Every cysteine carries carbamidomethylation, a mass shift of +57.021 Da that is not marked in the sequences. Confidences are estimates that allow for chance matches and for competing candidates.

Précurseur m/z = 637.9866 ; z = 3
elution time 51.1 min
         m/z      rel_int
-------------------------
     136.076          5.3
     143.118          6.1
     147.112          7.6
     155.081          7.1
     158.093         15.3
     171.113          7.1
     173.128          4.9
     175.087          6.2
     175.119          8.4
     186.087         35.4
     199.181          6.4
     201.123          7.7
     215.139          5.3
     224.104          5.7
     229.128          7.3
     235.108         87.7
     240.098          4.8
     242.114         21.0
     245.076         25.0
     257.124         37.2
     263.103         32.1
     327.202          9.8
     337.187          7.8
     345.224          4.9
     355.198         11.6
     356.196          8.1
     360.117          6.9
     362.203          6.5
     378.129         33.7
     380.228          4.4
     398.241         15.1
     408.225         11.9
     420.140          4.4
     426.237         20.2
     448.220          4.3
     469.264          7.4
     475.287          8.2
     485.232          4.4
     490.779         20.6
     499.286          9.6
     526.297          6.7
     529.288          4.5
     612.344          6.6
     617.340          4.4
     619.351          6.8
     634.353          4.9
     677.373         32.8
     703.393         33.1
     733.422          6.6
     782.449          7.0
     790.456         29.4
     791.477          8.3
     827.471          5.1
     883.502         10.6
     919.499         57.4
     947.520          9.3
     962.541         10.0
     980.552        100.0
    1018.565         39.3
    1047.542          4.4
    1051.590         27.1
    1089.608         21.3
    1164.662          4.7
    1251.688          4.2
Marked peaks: 143.12: internal GL-CO | 147.11: y(1) | 155.08: internal PG | 171.11: internal GL | 173.13: internal SL-CO | 201.12: internal SL | 224.10: internal PGS-H2O | 235.11: a(2) | 242.11: internal PGS | 245.08: internal DE | 263.10: b(2) | 355.20: internal PGSL | 360.12: b(3)-H2O | 362.20: y(4) | 378.13: b(3) | 426.24: internal PGSLA | 475.29: y(5) | 490.78: y(10)^2 | 526.30: y(11)^2 | 612.34: y(6) | 619.35: internal PTGLHL | 703.39: y(15)^2 | 782.45: y(8) | 883.50: y(9) | 962.54: y(10)-H2O | 980.55: y(10) | 1051.59: y(11) | 1164.66: y(12)
Rank 1: DFDEPGSLAPTGLHLGGTK
Estimated confidence: very strong, 99%
Modifications: none
Chemical formula: C84H130N22O29
Calculated mass: 1910.9374 Da
Share of listed intensity explained: 54%
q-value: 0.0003

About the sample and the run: enzyme=trypsin. Spectra from Q Exactive HF.